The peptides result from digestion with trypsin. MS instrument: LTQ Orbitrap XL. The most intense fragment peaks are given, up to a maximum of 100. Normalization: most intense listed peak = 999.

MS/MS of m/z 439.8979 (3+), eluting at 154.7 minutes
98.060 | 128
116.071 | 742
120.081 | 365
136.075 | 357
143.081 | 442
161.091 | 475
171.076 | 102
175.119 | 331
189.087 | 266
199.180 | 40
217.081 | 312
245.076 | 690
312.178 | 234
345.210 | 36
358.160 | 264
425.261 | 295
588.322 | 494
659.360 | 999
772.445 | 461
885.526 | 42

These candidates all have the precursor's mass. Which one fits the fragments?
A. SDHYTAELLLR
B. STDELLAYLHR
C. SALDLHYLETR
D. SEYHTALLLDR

Candidate B: STDELLAYLHR. b and y ions matched: 1 for A, 8 for B, 1 for C and 2 for D.

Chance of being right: 99%
Matched peaks: immonium Y 136.08, a2 161.09, b2-H2O 171.08, y1 175.12, b2 189.09, internal TD 217.08, internal DE 245.08, y2 312.18, internal DEL 358.16, y3 425.26, y4 588.32, y5 659.36, y6 772.45, y7 885.53